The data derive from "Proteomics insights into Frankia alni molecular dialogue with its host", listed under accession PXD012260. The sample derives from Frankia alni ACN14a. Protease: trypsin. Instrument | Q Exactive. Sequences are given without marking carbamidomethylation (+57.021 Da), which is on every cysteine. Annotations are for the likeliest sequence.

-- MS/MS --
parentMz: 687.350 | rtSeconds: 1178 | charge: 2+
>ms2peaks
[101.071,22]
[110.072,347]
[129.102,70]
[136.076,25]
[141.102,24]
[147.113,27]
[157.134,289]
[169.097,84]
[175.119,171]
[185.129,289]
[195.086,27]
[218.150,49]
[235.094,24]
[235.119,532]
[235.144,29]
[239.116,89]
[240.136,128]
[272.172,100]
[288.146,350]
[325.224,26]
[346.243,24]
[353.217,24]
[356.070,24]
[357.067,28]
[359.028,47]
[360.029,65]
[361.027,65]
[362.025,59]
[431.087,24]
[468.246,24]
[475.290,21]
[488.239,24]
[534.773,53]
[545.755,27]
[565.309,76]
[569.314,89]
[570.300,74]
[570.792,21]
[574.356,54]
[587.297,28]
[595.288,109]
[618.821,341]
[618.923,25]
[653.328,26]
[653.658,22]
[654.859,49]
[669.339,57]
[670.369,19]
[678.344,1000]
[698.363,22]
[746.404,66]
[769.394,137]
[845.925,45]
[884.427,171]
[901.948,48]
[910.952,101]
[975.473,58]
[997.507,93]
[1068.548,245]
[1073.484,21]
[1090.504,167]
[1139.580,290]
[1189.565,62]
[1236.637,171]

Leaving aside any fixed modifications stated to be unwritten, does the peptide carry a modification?
The answer is no.

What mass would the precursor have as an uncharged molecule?
1372.685 Da, from (m/z − 1.00728) × 2.

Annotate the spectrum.
ion	m/z
H immonium	110.072
PA-CO internal	141.102
PA internal	169.097
y(1)	175.119
b(2)	235.119
PAA internal	240.136
b(3)-H2O	288.146
PAAI internal	353.217
PAAID internal	468.246
y(10)++	534.773
y(5)	569.314
y(11)++	570.300
b(6)-H2O	587.297
y(12)++	618.821
precursor-H2O++	678.344
y(6)	698.363
y(7)	769.394
y(8)	884.427
y(9)	997.507
y(10)	1068.548
y(11)	1139.580
y(12)	1236.637

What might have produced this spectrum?
HPAAIDAEHSLGR (confident, 99%)
Likely interfering peptide: ALVDNDGDVEKAK, charge 2, m/z 687.35; its peaks: y(1) 147.113, b(2) 185.129, y(2) 218.150, y(3) 346.243, y(4) 475.290, y(5) 574.356, y(7) 746.404, y(9) 975.473, y(10) 1090.504, y(11) 1189.565